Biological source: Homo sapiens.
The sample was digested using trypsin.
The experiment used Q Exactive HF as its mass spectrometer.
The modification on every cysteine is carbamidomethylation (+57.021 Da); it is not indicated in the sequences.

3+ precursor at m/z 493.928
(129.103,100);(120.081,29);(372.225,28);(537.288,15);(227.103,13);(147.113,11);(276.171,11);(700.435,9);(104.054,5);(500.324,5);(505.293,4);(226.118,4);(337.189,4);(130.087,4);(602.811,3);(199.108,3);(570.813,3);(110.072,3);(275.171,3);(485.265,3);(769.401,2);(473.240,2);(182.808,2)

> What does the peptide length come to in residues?
Residue count: 12.

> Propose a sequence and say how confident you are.
FKMPEM[Oxidation]SIKPQK, highly likely, 95%

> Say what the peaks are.
147.113 is y1; 275.171 is y2; 372.225 is y3; 500.324 is y4; 700.435 is y6; 537.288 is y9²⁺; 602.811 is y10²⁺; 276.171 is b2; 129.103 is y1-H2O; 130.087 is y1-NH3; 570.813 is y10-CH4SO²⁺; 199.108 is internal-PE-CO; 226.118 is internal-PQ; 227.103 is internal-PE; 104.054 is imm. M; 120.081 is imm. F

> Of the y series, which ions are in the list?
y1, y2, y3, y4, y6, y9 and y10.

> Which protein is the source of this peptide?
Neuroblast differentiation-associated protein AHNAK (AHNAK, Q09666), residues 1439 to 1450.